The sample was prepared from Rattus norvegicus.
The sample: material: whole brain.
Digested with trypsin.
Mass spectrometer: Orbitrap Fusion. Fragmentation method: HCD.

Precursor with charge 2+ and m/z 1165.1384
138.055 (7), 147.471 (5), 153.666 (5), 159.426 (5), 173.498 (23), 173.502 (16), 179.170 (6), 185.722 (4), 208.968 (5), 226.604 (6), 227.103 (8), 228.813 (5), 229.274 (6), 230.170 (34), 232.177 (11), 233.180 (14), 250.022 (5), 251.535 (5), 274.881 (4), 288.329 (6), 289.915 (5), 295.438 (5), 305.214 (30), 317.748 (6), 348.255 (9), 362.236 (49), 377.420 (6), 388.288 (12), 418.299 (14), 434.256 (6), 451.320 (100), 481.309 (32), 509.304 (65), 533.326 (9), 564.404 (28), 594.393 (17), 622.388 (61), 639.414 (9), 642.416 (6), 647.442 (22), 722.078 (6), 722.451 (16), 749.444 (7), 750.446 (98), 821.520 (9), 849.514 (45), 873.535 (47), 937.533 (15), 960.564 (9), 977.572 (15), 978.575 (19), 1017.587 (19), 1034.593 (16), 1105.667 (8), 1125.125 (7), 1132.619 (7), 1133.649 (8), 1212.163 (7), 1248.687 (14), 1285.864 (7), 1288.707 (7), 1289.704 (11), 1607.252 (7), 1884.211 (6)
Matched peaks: y1+ +K[TMTpro] 451.32 | y2+ +L 564.40 | y5+ +PEM[Oxidation] 937.53 | b1+ +[TMTpro]-G 362.24 | b2+ +F 509.30 | b3+ +L 622.39 | b4+ +Q 750.45 | b5+ +V 849.51 | b6+ +Q 977.57 | b7+ +G 1034.59 | b9+ +VD 1248.69 | y3-CH4SO+ 647.44 | y5-CH4SO+ 873.54 | y6-CH4SO+ 960.56 | y7-CH4SO+ 1017.59 | y8-CH4SO+ 1132.62 | y10-CH4SO+ 1288.71 | a2+ 481.31 | a3+ 594.39 | a4+ 722.45 | a5+ 821.52 | int PE 227.10 | cleaved tag 305.21 | b6+ iso1 978.58
Proposed peptide: [TMTpro]-GFLQVQGVDGSPEM[Oxidation]LK[TMTpro]
Certainty: 0.99
Chemical formula: C91[13C]14H171N21[15N]4O31S
Mass error: -1.0 ppm
Share of listed intensity explained: 69%
Bond coverage: 11 of 15
Protein's organism: Rattus norvegicus